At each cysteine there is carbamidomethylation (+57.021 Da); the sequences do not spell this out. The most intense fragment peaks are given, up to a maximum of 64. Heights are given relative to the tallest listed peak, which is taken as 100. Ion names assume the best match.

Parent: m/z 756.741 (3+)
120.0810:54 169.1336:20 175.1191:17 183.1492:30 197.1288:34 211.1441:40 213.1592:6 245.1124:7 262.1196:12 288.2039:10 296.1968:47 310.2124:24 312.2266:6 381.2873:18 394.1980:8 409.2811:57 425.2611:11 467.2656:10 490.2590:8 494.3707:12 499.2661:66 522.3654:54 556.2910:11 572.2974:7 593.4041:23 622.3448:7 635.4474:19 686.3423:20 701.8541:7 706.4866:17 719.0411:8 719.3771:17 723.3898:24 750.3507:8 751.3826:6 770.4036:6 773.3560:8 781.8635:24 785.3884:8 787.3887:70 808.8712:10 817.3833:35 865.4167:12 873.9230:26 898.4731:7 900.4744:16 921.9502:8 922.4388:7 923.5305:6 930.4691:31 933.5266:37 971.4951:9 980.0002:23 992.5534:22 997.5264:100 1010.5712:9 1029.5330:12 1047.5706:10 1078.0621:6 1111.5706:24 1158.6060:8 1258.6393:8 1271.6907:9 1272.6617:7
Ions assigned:
175.1191 → y1
288.2039 → y2
425.2611 → y3
572.2974 → y4
686.3423 → y5
787.3887 → y6
394.1980 → y6++
900.4744 → y7
997.5264 → y8
499.2661 → y8++
1111.5706 → y9
556.2910 → y9++
1258.6393 → y10
701.8541 → y12++
781.8635 → y13++
817.3833 → y14++
873.9230 → y15++
930.4691 → y16++
980.0002 → y17++
1029.5330 → y18++
1078.0621 → y19++
719.0411 → y19+++
211.1441 → b2
310.2124 → b3
409.2811 → b4
522.3654 → b5
635.4474 → b6
706.4866 → b7
923.5305 → b9
1010.5712 → b10
1271.6907 → b12
622.3448 → y5-CH4SO
723.3898 → y6-CH4SO
933.5266 → y8-CH4SO
467.2656 → y8-CH4SO++
490.2590 → y8-H2O++
1047.5706 → y9-CH4SO
773.3560 → y13-NH3++
785.3884 → y14-CH4SO++
808.8712 → y14-NH3++
865.4167 → y15-NH3++
898.4731 → y16-CH4SO++
921.9502 → y16-NH3++
971.4951 → y17-NH3++
992.5534 → b10-H2O
183.1492 → a2
381.2873 → a4
494.3707 → a5
169.1336 → internal PV-CO
197.1288 → internal PV
213.1592 → internal VL
262.1196 → internal FN
296.1968 → internal PVV
312.2266 → internal VVL
593.4041 → internal PVVLLA
120.0810 → F immonium
719.3771 → y19+++ iso1
922.4388 → y16-NH3++ iso1
Candidate: IPVVLLACGSFNPITNM[Oxidation]HLR (confident, 99%)
Mods: oxidation on M17 | Monoisotopic mass: 2267.1919 Da | Cleavages seen: 19 of 19 | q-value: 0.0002 | Precursor neutral mass: 2267.201 Da | Residues the ladder does not order: none

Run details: Conditions of this sample: run type: standard; material: synthetic tryptic peptide pool. Run on Orbitrap Fusion ETD, fragmented with HCD. These are synthetic peptides, not a digest.